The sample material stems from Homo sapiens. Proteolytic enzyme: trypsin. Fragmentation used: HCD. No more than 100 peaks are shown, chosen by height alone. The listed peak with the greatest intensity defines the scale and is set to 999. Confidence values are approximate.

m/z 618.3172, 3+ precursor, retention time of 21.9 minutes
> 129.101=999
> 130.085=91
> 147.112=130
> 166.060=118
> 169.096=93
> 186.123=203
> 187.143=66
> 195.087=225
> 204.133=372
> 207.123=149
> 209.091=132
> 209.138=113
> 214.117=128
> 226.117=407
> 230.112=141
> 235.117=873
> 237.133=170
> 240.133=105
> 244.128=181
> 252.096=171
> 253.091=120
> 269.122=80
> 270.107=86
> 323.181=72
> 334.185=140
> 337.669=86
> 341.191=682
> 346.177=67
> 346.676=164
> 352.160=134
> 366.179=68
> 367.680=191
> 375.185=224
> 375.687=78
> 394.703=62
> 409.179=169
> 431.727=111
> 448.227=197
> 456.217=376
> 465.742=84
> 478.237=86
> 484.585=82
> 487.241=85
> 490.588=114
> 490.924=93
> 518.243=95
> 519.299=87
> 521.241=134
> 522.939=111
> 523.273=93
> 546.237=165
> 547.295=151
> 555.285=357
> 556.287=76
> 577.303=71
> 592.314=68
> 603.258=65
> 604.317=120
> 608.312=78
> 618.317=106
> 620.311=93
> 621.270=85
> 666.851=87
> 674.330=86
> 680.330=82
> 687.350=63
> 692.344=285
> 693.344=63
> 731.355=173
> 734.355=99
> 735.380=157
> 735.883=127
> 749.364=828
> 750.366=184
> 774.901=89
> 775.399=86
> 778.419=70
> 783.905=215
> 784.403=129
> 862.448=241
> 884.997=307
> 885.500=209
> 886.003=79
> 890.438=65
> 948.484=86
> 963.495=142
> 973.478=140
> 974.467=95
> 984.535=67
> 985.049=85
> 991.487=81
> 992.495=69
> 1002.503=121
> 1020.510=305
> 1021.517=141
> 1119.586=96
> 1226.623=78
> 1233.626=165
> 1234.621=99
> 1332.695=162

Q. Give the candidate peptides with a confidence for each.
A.
* [+43.0058]-DKPHVNVGTIGHVDHGK (0.99)

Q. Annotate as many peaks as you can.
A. 129.10: y1-H2O; 130.09: y1-NH3; 147.11: y1; 186.12: y2-H2O; 195.09: int GH; 204.13: y2; 207.12: int PH-CO; 209.14: int HV-CO; 214.12: int VN; 235.12: int PH; 237.13: int HV; 253.09: int DH; 269.12: b2-H2O; 270.11: b2-NH3; 323.18: y3-H2O; 334.19: int PHV; 337.67: y6-H2O++; 341.19: y3; 346.68: y6++; 352.16: int HVD; 366.18: b3-H2O; 367.68: b6++; 375.19: y7++; 375.69: y7++ M+1; 409.18: int GHVD; 431.73: y8++; 448.23: int PHVN; 456.22: y4; 487.24: b9-H2O++; 490.59: y14+++; 490.92: y14+++ M+1; 521.24: b4; 522.94: y15+++; 523.27: y15+++ M+1; 547.30: int PHVNV; 555.29: y5; 556.29: y5 M+1; 592.31: a5; 604.32: int PHVNVG; 608.31: y12-H2O++; 618.32: p+++; 620.31: b5; 666.85: y13++; 674.33: y6-H2O; 692.34: y6; 693.34: y6 M+1; 731.36: y7-H2O; 734.36: b6; 735.38: y14++; 735.88: y14++ M+1; 749.36: y7; 750.37: y7 M+1; 774.90: y15-H2O++; 775.40: y15-H2O++ M+1; 783.91: y15++; 784.40: y15++ M+1; 862.45: y8; 890.44: b8; 963.50: y9; 973.48: b9-H2O; 974.47: b9-NH3; 991.49: b9; 992.50: b9 M+1; 1002.50: y10-H2O; 1020.51: y10; 1021.52: y10 M+1; 1119.59: y11; 1233.63: y12; 1234.62: y12 M+1; 1332.70: y13